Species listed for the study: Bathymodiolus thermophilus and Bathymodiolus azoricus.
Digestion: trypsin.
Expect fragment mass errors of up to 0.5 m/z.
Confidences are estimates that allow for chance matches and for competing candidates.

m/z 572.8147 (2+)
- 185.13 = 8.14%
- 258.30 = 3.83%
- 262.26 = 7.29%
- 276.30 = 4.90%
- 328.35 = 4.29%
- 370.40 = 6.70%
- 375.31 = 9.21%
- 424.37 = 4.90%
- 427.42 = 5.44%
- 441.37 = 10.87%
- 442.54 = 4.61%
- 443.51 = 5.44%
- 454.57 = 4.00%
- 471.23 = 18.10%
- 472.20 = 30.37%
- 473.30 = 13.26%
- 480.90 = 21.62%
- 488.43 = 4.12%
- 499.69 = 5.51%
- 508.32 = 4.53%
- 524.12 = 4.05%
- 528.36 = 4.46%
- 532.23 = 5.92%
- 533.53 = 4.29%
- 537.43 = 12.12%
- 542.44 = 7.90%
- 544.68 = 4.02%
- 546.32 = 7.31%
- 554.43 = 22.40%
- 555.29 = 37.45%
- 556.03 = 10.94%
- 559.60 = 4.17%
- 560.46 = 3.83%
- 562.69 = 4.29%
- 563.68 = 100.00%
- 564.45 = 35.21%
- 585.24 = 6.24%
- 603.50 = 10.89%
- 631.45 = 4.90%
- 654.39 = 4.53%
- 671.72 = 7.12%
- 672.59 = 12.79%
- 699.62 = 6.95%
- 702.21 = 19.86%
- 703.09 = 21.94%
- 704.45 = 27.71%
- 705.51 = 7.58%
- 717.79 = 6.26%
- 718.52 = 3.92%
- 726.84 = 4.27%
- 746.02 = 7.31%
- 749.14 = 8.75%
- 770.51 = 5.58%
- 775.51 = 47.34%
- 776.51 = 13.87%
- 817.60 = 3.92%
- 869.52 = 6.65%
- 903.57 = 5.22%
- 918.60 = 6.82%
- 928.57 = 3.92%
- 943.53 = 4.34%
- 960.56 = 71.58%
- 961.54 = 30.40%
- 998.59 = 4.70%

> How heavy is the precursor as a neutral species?
The neutral mass is 1143.615 Da, from (m/z − 1.00728) × 2.

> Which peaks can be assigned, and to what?
y2+ +EK (276.30), y3+ +V (375.31), y4+ +I (488.43), y5+ +D (603.50), y6+ +T (704.45), y7+ +A (775.51), y8+ +Q (903.57), y9+ +G (960.56), y9++ (480.90), y10++ +I (537.43), b2+ +AI (185.13), b4+ +GQ (370.40), b5+ +A (441.37), b6+ +T (542.44), b8+ +DI (770.51), b9+ +V (869.52), b10+ +E (998.59), y2-H2O+ (258.30), y9-NH3+ (943.53), b5-NH3+ (424.37), precursor-H2O++ (563.68), y6+ M+1 (705.51), y7+ M+1 (776.51), y9+ M+1 (961.54)

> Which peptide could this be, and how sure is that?
1. AIGQATDIVEK - 0.99

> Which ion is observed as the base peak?
The annotation at m/z 563.68 is precursor-H2O++, which stands for the whole peptide after loss of water.